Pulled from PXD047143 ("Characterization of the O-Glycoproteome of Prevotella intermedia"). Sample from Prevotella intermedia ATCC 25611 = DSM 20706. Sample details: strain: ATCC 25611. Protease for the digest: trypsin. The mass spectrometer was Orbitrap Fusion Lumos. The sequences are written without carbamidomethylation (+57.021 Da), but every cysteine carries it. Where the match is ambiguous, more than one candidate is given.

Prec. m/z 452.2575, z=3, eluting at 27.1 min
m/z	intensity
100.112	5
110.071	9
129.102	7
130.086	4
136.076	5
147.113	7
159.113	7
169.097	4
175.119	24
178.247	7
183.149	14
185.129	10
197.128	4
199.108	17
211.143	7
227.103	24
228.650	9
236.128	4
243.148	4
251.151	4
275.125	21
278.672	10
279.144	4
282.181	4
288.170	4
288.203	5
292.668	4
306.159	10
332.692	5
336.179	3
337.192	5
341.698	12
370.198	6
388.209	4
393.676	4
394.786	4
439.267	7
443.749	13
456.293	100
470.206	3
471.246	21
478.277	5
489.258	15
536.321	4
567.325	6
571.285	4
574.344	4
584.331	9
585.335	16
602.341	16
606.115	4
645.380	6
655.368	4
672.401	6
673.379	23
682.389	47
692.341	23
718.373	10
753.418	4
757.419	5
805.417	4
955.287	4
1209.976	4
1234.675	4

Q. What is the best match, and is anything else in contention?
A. HHLTLAPEPAIR
Match probability: 99%
Close rivals: none close

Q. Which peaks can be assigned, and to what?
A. 175.119 (y1), 288.203 (y2), 456.293 (y4), 228.650 (y4 2+), 585.335 (y5), 682.389 (y6), 341.698 (y6 2+), 753.418 (y7), 275.125 (b2), 388.209 (b3), 489.258 (b4), 602.341 (b5), 673.379 (b6), 337.192 (b6 2+), 439.267 (y4-NH3), 567.325 (y5-H2O), 332.692 (y6-H2O 2+), 370.198 (b3-H2O), 471.246 (b4-H2O), 236.128 (b4-H2O 2+), 584.331 (b5-H2O), 292.668 (b5-H2O 2+), 655.368 (b6-H2O), 574.344 (a5), 645.380 (a6), 169.097 (internal AP), 185.129 (internal LA), 199.108 (internal PE-CO), 227.103 (internal PE), 251.151 (internal HL), 282.181 (internal LAP), 110.071 (H immonium)

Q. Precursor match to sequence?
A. The error is -0.8 ppm, given a calculated m/z of 452.2578.